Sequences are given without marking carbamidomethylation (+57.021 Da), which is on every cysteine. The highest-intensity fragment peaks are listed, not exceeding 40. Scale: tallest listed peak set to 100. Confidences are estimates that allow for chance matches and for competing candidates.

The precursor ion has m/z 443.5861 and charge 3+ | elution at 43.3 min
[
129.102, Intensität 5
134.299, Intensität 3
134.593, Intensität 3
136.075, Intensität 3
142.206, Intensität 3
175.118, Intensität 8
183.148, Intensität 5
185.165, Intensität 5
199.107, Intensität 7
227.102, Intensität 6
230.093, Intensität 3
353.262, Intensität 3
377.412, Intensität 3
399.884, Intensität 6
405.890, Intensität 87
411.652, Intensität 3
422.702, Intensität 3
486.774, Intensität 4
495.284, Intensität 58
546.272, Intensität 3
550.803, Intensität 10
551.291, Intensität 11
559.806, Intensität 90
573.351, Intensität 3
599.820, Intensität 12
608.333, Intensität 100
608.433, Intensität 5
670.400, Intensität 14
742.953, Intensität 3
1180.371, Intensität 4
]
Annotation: 175.118 (y1) | 573.351 (y5) | 670.400 (y6) | 495.284 (y8^2) | 559.806 (y9^2) | 608.333 (y10^2) | 405.890 (y10^3) | 486.774 (y8-NH3^2) | 550.803 (y9-H2O^2) | 551.291 (y9-NH3^2) | 599.820 (y10-NH3^2) | 183.148 (a2) | 199.107 (internal-PE-CO) | 227.102 (internal-PE) | 136.075 (Imm-Y)
Rank 1: LPEYRPGKNVR
Est. probability: 0.99
Modified residues: none
Molecular formula: C59H97N19O16
Explained intensity: 89%
Cleavages seen: 6 of 10
Neutral mass: 1327.736 Da

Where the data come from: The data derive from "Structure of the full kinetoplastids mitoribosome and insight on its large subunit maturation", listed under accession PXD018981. The study covers Leishmania tarentolae and Trypanosoma cruzi cruzi. Digestion protease: trypsin. Acquisition instrument: Q Exactive.